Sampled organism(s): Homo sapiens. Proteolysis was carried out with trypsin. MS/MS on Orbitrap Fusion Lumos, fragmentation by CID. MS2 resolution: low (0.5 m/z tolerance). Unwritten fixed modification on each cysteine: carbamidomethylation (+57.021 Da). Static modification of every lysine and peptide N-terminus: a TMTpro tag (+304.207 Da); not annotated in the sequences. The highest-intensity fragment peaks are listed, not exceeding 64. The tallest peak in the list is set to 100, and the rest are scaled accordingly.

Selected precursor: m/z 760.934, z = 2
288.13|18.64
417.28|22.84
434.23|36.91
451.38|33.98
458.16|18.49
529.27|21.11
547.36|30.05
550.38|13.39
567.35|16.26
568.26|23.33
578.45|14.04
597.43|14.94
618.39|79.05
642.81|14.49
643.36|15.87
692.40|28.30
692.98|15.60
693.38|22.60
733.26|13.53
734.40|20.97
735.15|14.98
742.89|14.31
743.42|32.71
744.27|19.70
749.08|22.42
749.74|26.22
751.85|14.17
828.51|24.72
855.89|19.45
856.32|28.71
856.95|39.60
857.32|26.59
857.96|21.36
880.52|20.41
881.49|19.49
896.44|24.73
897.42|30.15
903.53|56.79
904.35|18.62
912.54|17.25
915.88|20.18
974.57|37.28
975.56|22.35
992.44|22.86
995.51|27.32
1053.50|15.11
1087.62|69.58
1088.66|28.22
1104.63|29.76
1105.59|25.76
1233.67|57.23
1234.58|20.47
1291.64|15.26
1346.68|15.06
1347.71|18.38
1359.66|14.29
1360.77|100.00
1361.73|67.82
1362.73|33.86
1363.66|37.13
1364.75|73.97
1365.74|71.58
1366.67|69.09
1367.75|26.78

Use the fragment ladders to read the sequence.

The 2+ precursor ion, m/z 760.934, has neutral mass 1519.853 Da.

y series (read from the C-terminus; start 19.018, water plus a proton):
y2 288.13: +269.11 = maybe L/I + R; order not shown
y3 417.28: +129.15 = E
y5 693.38: +276.10 = maybe E + F, or E + M(+15.99), or L/I + Y; order not shown
y7 903.53: +210.15 = maybe L/I + P; order not shown
y8 974.57: +71.04 = A
y9 1087.62: +113.05 = L/I
Going from the last y ion to the whole peptide (MH+): 433.24 = E with the terminal +304.21

b series from the N-terminal end, starting value H+ (1.007):
b1 434.23: +433.22 = E with the terminal +304.21
b2 547.36: +113.13 = L/I
b3 618.39: +71.03 = A
b5 828.51: +210.12 = maybe L/I + P; order not shown
b7 1104.63: +276.12 = maybe E + F, or E + M(+15.99), or L/I + Y; order not shown
b8 1233.67: +129.04 = E
b9 1346.68: +113.01 = L/I
Remaining mass between the last b ion and MH+ - H2O: 156.17 = R

The steps fix ELA[210.12][276.12]ELR, where a mass stands for residues that they leave open. L stands for leucine or isoleucine, which have the same mass.

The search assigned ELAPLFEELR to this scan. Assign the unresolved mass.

Gap 210.12 -> PL (210.137)
Gap 276.12 -> FE (276.111)
Peptide mass: 1519.857 Da (calculated).

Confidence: almost certain, 99%
Labelled peaks: 288.13 = y2+, 417.28 = y3+, 693.38 = y5+, 903.53 = y7+, 974.57 = y8+, 1087.62 = y9+, 434.23 = b1+, 547.36 = b2+, 618.39 = b3+, 828.51 = b5+, 1104.63 = b7+, 1233.67 = b8+, 1346.68 = b9+, 529.27 = y4-NH3+ or b2-H2O+, 751.85 = precursor-H2O++, 904.35 = y7+ M+1, 1088.66 = y9+ M+1, 1105.59 = b7+ M+1, 1234.58 = b8+ M+1